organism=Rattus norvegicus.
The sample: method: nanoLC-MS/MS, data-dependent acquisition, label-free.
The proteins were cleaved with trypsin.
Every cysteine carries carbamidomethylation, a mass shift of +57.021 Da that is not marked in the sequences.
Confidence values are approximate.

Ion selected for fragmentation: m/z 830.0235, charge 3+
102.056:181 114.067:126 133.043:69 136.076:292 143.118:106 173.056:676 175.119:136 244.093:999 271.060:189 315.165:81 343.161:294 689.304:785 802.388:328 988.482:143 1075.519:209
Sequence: (carb)-EAVQDSCGCYTVSSVLPGCAER - low
Measured neutral mass: 2487.049 Da
Peak identities:
102.06: immonium E
133.04: immonium C(cam)
136.08: immonium Y
173.06: b1
175.12: y1
244.09: b2
315.17: a3
343.16: b3
689.30: y6
802.39: y7
988.48: y9
1075.52: y10